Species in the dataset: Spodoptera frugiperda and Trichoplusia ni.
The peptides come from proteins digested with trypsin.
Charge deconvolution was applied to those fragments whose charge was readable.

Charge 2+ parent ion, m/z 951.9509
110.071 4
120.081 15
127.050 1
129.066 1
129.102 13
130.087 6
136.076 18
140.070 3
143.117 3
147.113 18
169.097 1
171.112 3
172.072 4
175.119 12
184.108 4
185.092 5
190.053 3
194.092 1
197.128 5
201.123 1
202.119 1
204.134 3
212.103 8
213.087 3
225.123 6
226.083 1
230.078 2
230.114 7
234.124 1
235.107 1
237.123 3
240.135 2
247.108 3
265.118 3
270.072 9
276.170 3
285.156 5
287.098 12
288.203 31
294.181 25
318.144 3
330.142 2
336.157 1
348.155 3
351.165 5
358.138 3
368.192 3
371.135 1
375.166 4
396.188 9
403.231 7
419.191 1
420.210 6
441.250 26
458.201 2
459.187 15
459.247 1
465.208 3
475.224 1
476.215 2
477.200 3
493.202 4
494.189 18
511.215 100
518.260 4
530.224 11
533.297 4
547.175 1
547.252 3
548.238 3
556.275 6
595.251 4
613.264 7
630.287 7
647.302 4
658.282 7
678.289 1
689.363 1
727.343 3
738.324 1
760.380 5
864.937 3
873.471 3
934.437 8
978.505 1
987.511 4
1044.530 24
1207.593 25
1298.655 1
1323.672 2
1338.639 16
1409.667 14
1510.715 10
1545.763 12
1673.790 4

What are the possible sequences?
1. QTYTAMYGNLLEDDLR, 99%

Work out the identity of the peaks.
136.08 is imm(Y) | 175.12 is y1 | 202.12 is a2 | 212.10 is b2-H2O | 213.09 is b2-NH3 | 230.11 is b2 | 285.16 is int GNL | 288.20 is y2 | 318.14 is int YTA-H2O | 336.16 is int YTA | 375.17 is b3-H2O | 403.23 is y3 | 476.22 is b4-H2O | 477.20 is b4-NH3 | 518.26 is y4 | 547.25 is b5-H2O | 548.24 is b5-NH3 | 647.30 is y5 | 678.29 is b6-H2O | 760.38 is y6 | 873.47 is y7 | 987.51 is y8 | 1044.53 is y9 | 1207.59 is y10 | 1338.64 is y11 | 1409.67 is y12 | 1510.72 is y13 | 1673.79 is y14

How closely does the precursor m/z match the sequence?
The mass error is +2.3 ppm, as the calculated m/z is 951.9487.

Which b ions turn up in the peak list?
b2.

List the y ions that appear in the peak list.
y1, y2, y3, y4, y5, y6, y7, y8, y9, y10, y11, y12, y13 and y14.

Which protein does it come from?
Annexin (SFRICE_012513, A0A2H1WQ28, Spodoptera frugiperda), residues 302 to 317 (not unique: other genes encoding it, 1).